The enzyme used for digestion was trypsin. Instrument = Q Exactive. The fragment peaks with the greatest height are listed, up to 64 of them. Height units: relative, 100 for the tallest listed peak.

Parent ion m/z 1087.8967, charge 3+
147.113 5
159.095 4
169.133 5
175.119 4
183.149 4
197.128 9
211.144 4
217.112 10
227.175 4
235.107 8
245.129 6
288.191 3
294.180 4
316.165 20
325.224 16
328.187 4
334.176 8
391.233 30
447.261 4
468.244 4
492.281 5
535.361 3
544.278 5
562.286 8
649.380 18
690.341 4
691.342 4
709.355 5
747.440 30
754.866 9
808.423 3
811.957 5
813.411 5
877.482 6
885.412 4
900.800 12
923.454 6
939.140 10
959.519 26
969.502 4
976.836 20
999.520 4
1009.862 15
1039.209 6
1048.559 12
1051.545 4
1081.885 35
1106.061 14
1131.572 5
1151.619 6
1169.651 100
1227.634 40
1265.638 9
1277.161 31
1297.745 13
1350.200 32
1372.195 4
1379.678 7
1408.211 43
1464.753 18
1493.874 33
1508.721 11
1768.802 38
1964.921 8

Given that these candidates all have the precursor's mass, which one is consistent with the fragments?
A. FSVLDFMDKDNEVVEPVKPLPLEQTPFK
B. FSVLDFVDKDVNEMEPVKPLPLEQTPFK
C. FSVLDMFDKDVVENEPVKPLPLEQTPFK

Result: B, FSVLDFVDKDVNEMEPVKPLPLEQTPFK. Counting the matched b and y ions gives 21 for A, 33 for B and 19 for C.

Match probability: 99%
Fragment ions: 147.113 -> y(1)+ +K, 294.180 -> y(2)+ +F, 391.233 -> y(3)+ +P, 492.281 -> y(4)+ +T, 959.519 -> y(8)+, 1169.651 -> y(10)+ +PL, 1297.745 -> y(11)+ +K, 649.380 -> y(11)++, 1493.874 -> y(13)+ +PV, 747.440 -> y(13)++, 811.957 -> y(14)++ +E, 877.482 -> y(15)++ +M, 1048.559 -> y(18)++ +VNE, 1106.061 -> y(19)++ +D, 1227.634 -> y(21)++ +DK, 1277.161 -> y(22)++ +V, 1408.211 -> y(24)++ +DF, 1464.753 -> y(25)++ +L, 976.836 -> y(25)+++, 1009.862 -> y(26)+++ +V, 235.107 -> b(2)+ +FS, 334.176 -> b(3)+ +V, 447.261 -> b(4)+ +L, 562.286 -> b(5)+ +D, 709.355 -> b(6)+ +F, 808.423 -> b(7)+ +V, 923.454 -> b(8)+ +D, 1051.545 -> b(9)+ +K, 1265.638 -> b(11)+ +DV, 1379.678 -> b(12)+ +N, 690.341 -> b(12)++, 1508.721 -> b(13)+ +E, 754.866 -> b(13)++, 1768.802 -> b(15)+ +ME, 1964.921 -> b(17)+ +PV, 316.165 -> b(3)-H2O+, 544.278 -> b(5)-H2O+, 691.342 -> b(6)-H2O+, 1081.885 -> p-H2O+++, 169.133 -> internal-PV-CO, 183.149 -> internal-PL-CO, 197.128 -> internal-PV, 211.144 -> internal-PL, 245.129 -> internal-PF, 325.224 -> internal-PVK, 328.187 -> internal-VLD, 468.244 -> internal-PLEQ, 535.361 -> internal-PVKPL